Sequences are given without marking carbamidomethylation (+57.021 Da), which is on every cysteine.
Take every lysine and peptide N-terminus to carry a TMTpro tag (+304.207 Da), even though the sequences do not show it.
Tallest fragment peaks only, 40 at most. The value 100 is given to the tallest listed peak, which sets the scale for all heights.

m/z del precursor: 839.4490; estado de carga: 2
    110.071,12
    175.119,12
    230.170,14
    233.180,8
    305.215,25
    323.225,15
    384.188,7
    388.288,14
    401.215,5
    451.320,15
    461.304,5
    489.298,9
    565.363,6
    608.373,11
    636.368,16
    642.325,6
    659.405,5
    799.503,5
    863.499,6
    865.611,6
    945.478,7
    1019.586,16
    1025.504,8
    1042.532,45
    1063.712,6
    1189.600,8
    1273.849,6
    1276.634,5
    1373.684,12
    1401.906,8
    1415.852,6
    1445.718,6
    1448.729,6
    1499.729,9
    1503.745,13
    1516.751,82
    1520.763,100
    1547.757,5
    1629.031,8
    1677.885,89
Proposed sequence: PSFPPNYGLPER
Estimated confidence: near certain, 99%
Formula: C72[13C]7H117N17[15N]2O21
Precursor mass error: -0.7 ppm
Cleavages seen: 6 of 11
Protein's organism: Rattus norvegicus
Neutral mass: 1676.883 Da
Cleavage: one end was not made by the enzyme
Residues the ladder does not order: P5-L9, P10-E11
Assigned peaks:
175.119  y1
305.215  tag ion
384.188  y3-NH3
401.215  y3
461.304  a2
489.298  b2
608.373  a3
636.368  b3
642.325  int PPNYGL
945.478  y8
1025.504  y9-NH3
1042.532  y9
1189.600  y10
1276.634  y11
1677.885  prec

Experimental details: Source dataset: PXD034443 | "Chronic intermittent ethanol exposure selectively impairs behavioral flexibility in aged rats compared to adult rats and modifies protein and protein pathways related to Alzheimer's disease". Source organism: Rattus norvegicus. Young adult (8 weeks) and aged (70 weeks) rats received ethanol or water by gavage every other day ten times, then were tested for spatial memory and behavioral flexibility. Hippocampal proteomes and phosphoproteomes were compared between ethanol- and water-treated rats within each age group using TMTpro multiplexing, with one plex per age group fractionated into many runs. The sample: material: hippocampus; time: aged (70 weeks old at start); tmt mix: ethanol gavage and water gavage rats; fraction: 4. The protein sample was treated with trypsin for digestion. Instrument used: Q Exactive HF.